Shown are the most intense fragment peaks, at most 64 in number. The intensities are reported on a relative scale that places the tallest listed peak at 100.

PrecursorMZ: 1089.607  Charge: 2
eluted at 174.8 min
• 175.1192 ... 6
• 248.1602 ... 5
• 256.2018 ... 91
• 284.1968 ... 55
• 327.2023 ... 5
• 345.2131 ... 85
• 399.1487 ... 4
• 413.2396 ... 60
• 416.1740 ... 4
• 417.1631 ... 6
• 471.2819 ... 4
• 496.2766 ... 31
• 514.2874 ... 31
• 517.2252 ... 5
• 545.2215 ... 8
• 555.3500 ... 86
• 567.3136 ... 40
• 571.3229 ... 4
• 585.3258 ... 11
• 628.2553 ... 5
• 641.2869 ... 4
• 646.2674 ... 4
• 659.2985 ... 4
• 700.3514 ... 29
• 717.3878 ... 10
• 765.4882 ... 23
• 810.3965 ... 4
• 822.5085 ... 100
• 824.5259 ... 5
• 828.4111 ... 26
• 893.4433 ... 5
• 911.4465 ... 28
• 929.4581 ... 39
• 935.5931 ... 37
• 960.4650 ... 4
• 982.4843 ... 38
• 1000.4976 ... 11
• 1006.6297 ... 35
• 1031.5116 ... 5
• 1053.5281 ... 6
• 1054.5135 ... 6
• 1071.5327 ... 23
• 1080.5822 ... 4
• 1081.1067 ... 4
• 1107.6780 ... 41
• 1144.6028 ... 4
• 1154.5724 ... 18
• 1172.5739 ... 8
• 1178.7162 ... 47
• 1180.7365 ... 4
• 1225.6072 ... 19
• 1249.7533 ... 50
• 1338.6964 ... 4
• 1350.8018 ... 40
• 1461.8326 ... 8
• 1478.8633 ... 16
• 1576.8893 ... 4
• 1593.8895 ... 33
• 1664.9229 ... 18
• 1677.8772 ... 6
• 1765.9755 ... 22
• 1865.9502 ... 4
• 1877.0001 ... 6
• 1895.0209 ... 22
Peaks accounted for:
- y2 +TK, 248.16
- y3 +P, 345.21
- y5 +PL, 555.35
- y7 +PI, 765.49
- y8 +G, 822.51
- y9 +I, 935.59
- y10 +A, 1006.63
- y11 +T, 1107.68
- y12 +A, 1178.72
- y13 +A, 1249.75
- y14 +T, 1350.80
- y15 +Q, 1478.86
- y16 +D, 1593.89
- y17 +A, 1664.92
- y18 +T, 1765.98
- y19 +E, 1895.02
- b2 +(+57.02)-II, 284.20
- b3 +E, 413.24
- b4 +T, 514.29
- b5 +A, 585.33
- b6 +D, 700.35
- b7 +Q, 828.41
- b8 +T, 929.46
- b9 +A, 1000.50
- b10 +A, 1071.53
- b11 +T, 1172.57
- y3-H2O, 327.20
- y15-NH3, 1461.83
- y19-H2O, 1877.00
- b4-H2O, 496.28
- b5-H2O, 567.31
- b7-H2O, 810.40
- b8-H2O, 911.45
- b9-H2O, 982.48
- b10-H2O, 1053.53
- b10-NH3, 1054.51
- b11-H2O, 1154.57
- b12-H2O, 1225.61
- b13-H2O, 1338.70
- a2, 256.20
- internal ETAD, 417.16
Sequences that fit:
- (+57.02)-IIETADQTAATAIGPIPLPTK (low)
Observed mass: 2177.199 Da

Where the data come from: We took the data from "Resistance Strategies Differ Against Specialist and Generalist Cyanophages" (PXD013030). Experimental condition: organism: Synechococcus; treatment: cyanophage infection. Cleaved with trypsin. Instrument and fragmentation method: Q Exactive, HCD.